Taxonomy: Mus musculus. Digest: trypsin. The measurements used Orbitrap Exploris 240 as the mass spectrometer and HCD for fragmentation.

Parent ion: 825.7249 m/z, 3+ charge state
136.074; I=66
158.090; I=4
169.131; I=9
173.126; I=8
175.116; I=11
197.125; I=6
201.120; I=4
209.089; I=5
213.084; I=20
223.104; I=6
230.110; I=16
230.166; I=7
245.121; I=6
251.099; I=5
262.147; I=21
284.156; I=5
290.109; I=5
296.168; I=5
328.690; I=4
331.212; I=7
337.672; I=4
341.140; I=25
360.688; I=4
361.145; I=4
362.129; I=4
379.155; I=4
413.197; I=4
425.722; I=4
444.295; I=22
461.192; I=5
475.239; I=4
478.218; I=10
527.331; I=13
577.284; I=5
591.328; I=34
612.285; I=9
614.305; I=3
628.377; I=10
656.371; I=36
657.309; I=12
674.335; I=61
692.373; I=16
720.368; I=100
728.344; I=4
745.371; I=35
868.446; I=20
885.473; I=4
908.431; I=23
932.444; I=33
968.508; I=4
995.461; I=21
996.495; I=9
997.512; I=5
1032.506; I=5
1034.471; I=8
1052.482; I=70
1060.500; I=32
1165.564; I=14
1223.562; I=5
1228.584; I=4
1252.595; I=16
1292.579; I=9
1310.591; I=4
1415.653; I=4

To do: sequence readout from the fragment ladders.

Precursor m/z 825.7249 at 3+ works out to 2474.153 Da neutral mass.

y series (read from the C-terminus; start 19.018, water plus a proton):
y1 175.116: +156.098 = R
y2 262.147: +87.031 = S
y4 478.218: +216.071 = possibly D + T, or E + S (order not shown)
y5 577.284: +99.066 = V
y6 674.335: +97.051 = P
y7 745.371: +71.036 = A
y8 908.431: +163.060 = Y
y9 995.461: +87.030 = S
y10 1052.482: +57.021 = G
y11 1165.564: +113.082 = L/I
y12 1252.595: +87.031 = S
y13 1415.653: +163.058 = Y
The whole peptide (MH+) lies 1059.51 above the last y ion, matching an unread stretch

With a proton (1.007) as the starting point, the b ladder from the N-terminus reads:
b1 331.212: +330.205 = T with the terminal +229.16
b2 444.295: +113.083 = L/I
b3 591.328: +147.033 = M(+15.99)
b4 720.368: +129.040 = E
b6 932.444: +212.076 = possibly D + P (order not shown)
b7 1060.500: +128.056 = Q
b8 1223.562: +163.062 = Y
b9 1310.591: +87.029 = S

Result: [+229.1629]-TLM[+15.9949]E{212.076}QYSLGSYAPV{216.071}SR, incomplete where a mass is shown. Leu and Ile weigh the same, so both are written L.

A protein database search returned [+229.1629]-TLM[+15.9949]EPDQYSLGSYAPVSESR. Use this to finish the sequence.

Gap 212.076 -> PD (212.080)
Gap 216.071 -> SE (216.075)
Whole peptide: calculated 2474.184 Da, measured 2474.153.

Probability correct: 99%
Annotated peaks:
720.368 → b4
1052.482 → y10
136.074 → imm. Y
674.335 → y6
656.371 → b4-CH4SO
745.371 → y7
591.328 → b3
932.444 → b6
1060.500 → b7
341.140 → int PDQ
908.431 → y8
444.295 → b2
262.147 → y2
995.461 → y9
213.084 → int PD
868.446 → b6-CH4SO
692.373 → a4
1252.595 → y12
1165.564 → y11
527.331 → b3-CH4SO
657.309 → y6-NH3
175.116 → y1
478.218 → y4
169.131 → int PV-CO
1292.579 → b9-H2O
173.126 → int SL-CO
1034.471 → y10-H2O
331.212 → b1
230.166 → cleaved tag
197.125 → int PV
245.121 → y2-NH3
223.104 → int YS-CO
1032.506 → a7
284.156 → int PVS
1223.562 → b8
461.192 → y4-NH3
577.284 → y5
251.099 → int YS
1415.653 → y13
201.120 → int SL
413.197 → int PVSE
158.090 → y1-NH3
337.672 → y6²⁺
361.145 → int QYS-H2O
379.155 → int QYS
1310.591 → b9
728.344 → y7-NH3